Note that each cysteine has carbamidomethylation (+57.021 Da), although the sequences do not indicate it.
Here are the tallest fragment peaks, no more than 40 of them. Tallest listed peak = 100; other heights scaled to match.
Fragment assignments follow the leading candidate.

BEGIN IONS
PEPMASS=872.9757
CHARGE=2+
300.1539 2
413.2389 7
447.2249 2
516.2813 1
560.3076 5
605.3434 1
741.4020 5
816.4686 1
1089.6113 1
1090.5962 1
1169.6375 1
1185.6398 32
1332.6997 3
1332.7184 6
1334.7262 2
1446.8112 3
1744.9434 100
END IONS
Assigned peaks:
mz,ion
741.40,y5
1185.64,y9
1332.70,y10 +F
300.15,b3 +DAI
413.24,b4 +L
560.31,b5 +F
1744.94,precursor
Ranking:
1) DAILFPSFIHSQK[hydroxyisobutyryl]R, 25%
2) DALLFPSFIHSQK[hydroxyisobutyryl]R, 10%
Leucine and isoleucine cannot be told apart here.
Neutral mass: 1743.937 Da

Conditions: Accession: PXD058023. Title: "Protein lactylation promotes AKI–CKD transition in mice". organism=Mus musculus. Experimental condition: material: kidney. The peptides result from digestion with trypsin. The mass spectrometer was timsTOF Pro. Peaks come from MaxQuant's processed lists, in which most multiply charged fragments are given as 1+.